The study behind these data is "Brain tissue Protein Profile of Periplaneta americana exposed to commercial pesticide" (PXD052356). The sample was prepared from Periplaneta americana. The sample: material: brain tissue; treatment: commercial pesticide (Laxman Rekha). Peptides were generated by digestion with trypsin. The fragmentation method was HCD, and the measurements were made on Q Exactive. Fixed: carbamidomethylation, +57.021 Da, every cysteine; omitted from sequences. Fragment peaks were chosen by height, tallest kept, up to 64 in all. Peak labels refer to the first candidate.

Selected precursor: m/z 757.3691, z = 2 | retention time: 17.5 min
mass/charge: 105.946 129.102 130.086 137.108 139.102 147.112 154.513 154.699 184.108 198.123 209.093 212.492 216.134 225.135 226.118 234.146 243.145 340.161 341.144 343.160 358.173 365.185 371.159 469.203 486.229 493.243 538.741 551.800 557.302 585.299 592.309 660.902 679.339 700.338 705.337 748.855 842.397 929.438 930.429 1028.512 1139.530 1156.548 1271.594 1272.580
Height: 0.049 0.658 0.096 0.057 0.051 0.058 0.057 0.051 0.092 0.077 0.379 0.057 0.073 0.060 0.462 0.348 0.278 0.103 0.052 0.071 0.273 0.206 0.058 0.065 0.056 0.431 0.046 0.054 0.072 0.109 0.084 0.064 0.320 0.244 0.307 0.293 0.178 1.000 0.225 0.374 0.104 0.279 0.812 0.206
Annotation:
147.11 → y1 +K
234.15 → y2 +S
365.19 → y3 +M
493.24 → y5 +GA
592.31 → y6 +V
679.34 → y7 +S
842.40 → y8 +Y
929.44 → y9 +S
1028.51 → y10 +V
1156.55 → y11 +Q
1271.59 → y12 +D
700.34 → y13^2+ +K
243.15 → b2 +NK
358.17 → b3 +D
486.23 → b4 +Q
585.30 → b5 +V
129.10 → y1-H2O
130.09 → y1-NH3
216.13 → y2-H2O
1139.53 → y11-NH3
225.14 → b2-H2O
226.12 → b2-NH3
340.16 → b3-H2O
341.14 → b3-NH3
469.20 → b4-NH3
557.30 → a5
748.86 → precursor-NH3^2+
343.16 → int. DQV
Ranked matches: {"NKDQVSYSVGAMSK": "99%"}
Formula: C63H104N18O23S | Error: -0.4 ppm | Explained intensity: 80% | Bonds covered: 12 of 13 | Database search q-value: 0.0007 | Protein: Myosin heavy chain, muscle (ANN_16030, A0ABQ8SHU0) | Taxon: Periplaneta americana | Order not shown by the fragments: G10-A11